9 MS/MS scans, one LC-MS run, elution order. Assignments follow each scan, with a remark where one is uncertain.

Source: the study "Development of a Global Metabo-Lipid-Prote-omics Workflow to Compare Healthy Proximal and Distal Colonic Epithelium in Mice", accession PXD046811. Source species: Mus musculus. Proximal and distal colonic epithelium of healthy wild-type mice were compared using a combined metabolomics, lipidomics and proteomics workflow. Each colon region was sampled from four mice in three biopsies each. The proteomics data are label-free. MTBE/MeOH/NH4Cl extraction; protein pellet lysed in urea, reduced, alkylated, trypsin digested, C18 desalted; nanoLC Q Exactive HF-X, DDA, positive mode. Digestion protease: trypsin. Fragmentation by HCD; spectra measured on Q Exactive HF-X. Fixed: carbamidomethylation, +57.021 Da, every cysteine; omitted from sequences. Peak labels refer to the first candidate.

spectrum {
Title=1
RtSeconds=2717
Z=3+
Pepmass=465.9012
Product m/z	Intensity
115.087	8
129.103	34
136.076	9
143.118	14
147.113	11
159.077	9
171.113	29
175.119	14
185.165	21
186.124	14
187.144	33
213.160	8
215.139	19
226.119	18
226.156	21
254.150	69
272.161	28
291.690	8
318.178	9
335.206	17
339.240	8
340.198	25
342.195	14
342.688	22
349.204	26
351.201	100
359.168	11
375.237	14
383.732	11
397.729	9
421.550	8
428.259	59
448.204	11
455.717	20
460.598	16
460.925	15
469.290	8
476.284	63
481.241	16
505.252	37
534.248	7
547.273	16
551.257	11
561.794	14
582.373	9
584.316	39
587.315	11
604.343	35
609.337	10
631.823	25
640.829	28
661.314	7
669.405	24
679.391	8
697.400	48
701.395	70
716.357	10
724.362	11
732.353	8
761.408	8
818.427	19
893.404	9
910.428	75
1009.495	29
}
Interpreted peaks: 175.119 (y1 +R); 661.314 (y5); 732.353 (y6 +A); 551.257 (b5)
Match: HQGEVLAVEEER
Probability correct: 70%
Runners-up: another sequence or form, probability 30%
Another precursor seems to contribute: IGTLVGEDKYGNK/3 at m/z 465.25, with 147.113 (y1); 171.113 (b2); 272.161 (b3); 318.178 (y3); 481.241 (y4); 609.337 (y5); 724.362 (y6); 910.428 (y8); 1009.495 (y9)

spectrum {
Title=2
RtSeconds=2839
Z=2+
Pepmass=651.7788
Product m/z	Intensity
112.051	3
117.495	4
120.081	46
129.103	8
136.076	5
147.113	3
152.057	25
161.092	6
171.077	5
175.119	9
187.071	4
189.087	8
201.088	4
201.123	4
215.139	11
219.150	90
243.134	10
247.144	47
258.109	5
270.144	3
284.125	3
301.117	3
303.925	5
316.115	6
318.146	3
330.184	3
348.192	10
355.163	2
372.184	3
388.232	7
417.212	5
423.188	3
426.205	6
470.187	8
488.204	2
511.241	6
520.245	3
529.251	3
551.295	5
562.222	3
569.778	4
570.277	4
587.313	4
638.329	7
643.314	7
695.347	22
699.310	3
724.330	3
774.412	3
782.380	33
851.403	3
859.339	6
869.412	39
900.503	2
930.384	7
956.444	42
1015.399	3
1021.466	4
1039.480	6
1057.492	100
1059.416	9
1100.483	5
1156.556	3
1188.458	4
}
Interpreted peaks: 175.119 (y1 +R); 724.330 (y6); 1015.399 (y8 +MC); 189.087 (b2 +ST); 171.077 (b2-H2O); 270.144 (b3-H2O); 161.092 (a2); 136.076 (imm(Y))
Match: STVMCYSPSDR
Probability correct: 60%
Runners-up: IEEACEMYTR with an M+1 precursor, probability 20%; another sequence or form, probability 20%
The fragments do not clearly separate these candidates.
Another precursor seems to contribute: FVTSSSGSYGGVR/2 at m/z 652.32, with 247.144 (b2); 348.192 (b3); 388.232 (y4); 551.295 (y5); 638.329 (y6); 695.347 (y7); 782.380 (y8); 869.412 (y9); 956.444 (y10); 1057.492 (y11); 1156.556 (y12)

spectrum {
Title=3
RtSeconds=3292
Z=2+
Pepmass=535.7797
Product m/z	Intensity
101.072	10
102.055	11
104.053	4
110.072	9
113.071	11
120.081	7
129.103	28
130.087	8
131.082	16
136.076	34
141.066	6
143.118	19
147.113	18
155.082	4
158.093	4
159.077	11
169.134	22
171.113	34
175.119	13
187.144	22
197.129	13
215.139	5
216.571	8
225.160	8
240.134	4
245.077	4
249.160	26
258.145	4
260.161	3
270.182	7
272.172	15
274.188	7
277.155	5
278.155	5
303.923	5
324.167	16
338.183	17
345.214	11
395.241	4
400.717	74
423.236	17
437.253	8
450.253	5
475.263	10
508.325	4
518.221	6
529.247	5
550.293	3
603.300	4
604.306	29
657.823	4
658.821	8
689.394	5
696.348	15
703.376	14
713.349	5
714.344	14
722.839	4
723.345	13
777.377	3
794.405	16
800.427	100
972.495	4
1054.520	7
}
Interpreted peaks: 147.113 (y1 +K); 345.214 (y3 +PT); 794.405 (y7); 277.155 (b2 +YI); 129.103 (y1-H2O); 130.087 (y1-NH3); 475.263 (y4-NH3); 777.377 (y7-NH3); 249.160 (a2); 120.081 (imm(F)); 136.076 (imm(Y))
Match: YINTSFPTK
Probability correct: 90%

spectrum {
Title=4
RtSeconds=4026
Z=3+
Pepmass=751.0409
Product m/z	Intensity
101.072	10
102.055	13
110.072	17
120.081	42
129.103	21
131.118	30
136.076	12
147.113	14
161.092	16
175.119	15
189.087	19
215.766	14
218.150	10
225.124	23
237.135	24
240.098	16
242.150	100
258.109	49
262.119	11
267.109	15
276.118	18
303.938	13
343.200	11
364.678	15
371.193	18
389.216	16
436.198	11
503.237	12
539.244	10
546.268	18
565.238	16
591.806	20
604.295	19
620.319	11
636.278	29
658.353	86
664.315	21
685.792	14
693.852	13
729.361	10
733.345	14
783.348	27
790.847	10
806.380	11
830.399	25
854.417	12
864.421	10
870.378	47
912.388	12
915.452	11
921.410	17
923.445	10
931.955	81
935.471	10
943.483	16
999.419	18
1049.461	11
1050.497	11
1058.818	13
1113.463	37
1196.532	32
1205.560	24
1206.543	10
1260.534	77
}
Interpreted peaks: 175.119 (y1 +R); 658.353 (y6); 830.399 (y8 +GD); 943.483 (y9 +L); 931.955 (y17²⁺); 189.087 (b2 +TS); 276.118 (b3 +S); 620.319 (y12-H2O²⁺); 923.445 (y17-NH3²⁺); 258.109 (b3-H2O); 371.193 (b4-H2O); 161.092 (a2); 101.072 (imm(Q)); 102.055 (imm(E)); 110.072 (imm(H))
Match: TSSLPENQHSNILGDPGESLR
Probability correct: 90%

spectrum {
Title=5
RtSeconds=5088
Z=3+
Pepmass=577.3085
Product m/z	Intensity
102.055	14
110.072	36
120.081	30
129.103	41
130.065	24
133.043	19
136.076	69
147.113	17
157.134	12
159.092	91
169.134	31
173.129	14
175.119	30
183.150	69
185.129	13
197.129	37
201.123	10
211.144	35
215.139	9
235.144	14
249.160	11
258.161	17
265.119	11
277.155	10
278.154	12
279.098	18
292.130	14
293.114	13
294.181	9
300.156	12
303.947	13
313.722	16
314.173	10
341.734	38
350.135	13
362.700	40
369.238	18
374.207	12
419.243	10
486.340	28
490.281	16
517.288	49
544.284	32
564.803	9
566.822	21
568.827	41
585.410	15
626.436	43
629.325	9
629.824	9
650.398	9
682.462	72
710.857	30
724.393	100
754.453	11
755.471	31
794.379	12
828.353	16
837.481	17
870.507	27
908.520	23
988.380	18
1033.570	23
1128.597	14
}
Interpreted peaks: 175.119 (y1 +R); 517.288 (y4 +REG); 1128.597 (y10); 564.803 (y10²⁺); 629.325 (y11²⁺ +E); 102.055 (imm(E)); 133.043 (imm(C(cam))); 629.824 (y11²⁺ isotope)
Match: KCLAEAAELLNREGR
Probability correct: 90%

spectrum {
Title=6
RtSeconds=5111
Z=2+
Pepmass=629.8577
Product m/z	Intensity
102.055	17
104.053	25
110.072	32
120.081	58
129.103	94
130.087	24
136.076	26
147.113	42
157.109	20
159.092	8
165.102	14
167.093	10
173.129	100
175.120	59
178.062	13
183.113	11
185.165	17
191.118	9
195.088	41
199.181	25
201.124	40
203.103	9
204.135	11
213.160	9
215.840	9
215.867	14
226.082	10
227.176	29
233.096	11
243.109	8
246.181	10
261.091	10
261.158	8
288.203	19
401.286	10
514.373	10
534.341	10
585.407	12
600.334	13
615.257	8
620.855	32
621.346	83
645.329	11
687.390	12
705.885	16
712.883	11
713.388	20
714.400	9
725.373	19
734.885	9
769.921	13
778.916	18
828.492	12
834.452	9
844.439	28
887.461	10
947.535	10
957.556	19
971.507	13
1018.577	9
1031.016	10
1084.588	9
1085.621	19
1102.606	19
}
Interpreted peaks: 175.120 (y1 +R); 288.203 (y2 +I); 534.341 (y4 +VF); 1102.606 (y9); 725.373 (b6); 971.507 (b8 +VF); 1084.588 (b9 +I); 157.109 (y1-H2O); 620.855 (prec-H2O²⁺); 621.346 (prec-NH3²⁺); 102.055 (imm(E)); 120.081 (imm(F)); 159.092 (imm(W))
Match: RPGWVEVFIR
Probability correct: 90%
Another precursor seems to contribute: SLMEQDVKENEALLLR/3 at m/z 630.00, with 201.124 (b2); 401.286 (y3); 514.373 (y4); 585.407 (y5); 828.492 (y7)

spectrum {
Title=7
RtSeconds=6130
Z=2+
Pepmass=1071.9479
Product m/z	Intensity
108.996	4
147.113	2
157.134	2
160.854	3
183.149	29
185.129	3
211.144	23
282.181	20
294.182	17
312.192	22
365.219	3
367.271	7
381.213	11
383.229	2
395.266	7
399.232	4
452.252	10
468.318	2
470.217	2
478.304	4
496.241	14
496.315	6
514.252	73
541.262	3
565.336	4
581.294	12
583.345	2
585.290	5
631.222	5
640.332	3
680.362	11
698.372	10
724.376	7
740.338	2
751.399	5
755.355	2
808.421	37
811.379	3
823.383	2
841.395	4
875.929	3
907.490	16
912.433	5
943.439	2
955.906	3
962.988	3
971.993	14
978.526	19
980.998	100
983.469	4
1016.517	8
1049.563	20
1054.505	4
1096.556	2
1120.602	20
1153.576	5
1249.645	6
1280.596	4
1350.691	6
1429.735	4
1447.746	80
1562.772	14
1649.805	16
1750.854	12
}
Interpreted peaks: 147.113 (y1 +K); 740.338 (y7); 811.379 (y8 +A); 1280.596 (y11 +PWW); 955.906 (y17²⁺)
Match: MTPTDDSDPWWAAFSGACK
Probability correct: 90%

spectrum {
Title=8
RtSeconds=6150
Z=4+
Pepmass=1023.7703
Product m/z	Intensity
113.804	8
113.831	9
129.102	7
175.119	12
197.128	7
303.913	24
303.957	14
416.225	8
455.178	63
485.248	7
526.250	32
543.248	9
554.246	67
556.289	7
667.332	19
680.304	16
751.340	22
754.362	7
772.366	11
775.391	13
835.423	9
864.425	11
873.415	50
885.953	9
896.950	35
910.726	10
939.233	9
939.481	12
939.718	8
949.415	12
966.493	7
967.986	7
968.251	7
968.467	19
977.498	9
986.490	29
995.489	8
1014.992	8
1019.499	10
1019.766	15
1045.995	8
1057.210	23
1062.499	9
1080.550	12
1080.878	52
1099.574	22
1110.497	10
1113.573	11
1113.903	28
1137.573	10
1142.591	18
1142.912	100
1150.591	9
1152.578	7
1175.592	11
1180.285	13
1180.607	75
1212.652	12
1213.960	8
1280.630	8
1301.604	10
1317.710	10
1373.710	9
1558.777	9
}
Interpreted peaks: 175.119 (y1 +R); 543.248 (y4 +CHA); 680.304 (y5 +H); 751.340 (y6 +A); 864.425 (y7 +I); 896.950 (y15²⁺); 1080.550 (y28³⁺); 1113.573 (y29³⁺ +V); 1142.591 (y30³⁺ +S); 1180.285 (y31³⁺ +L); 455.178 (b4); 554.246 (b5 +V); 667.332 (b6 +L); 754.362 (b7 +S); 1150.591 (b21²⁺); 835.423 (b8-H2O); 197.128 (a2); 526.250 (a5); 1113.903 (y29³⁺ isotope)
Match: [-17.0265]-QIDDVLSVASVRPAVLQVECHPYLAQNELIAHCHAR
Probability correct: 90%

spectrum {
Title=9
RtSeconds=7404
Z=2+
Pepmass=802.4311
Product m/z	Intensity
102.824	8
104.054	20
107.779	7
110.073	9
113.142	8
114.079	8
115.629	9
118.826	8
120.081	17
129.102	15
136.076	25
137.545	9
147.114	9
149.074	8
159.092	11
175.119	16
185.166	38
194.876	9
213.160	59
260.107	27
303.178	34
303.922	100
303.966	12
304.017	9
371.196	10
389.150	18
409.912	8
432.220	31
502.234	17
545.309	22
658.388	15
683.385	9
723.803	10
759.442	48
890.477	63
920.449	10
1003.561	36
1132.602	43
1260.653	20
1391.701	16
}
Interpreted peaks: 175.119 (y1 +R); 303.178 (y2 +Q); 432.220 (y3 +E); 545.309 (y4 +I); 658.388 (y5 +L); 759.442 (y6 +T); 890.477 (y7 +M); 1003.561 (y8 +L); 1132.602 (y9 +E); 1260.653 (y10 +Q); 1391.701 (y11 +M); 213.160 (b2 +VL); 185.166 (a2); 260.107 (internal-MQ); 389.150 (internal-MQE); 502.234 (internal-LMQE); 104.054 (imm(M))
Match: VLMQELMTLIEQR
Probability correct: 99%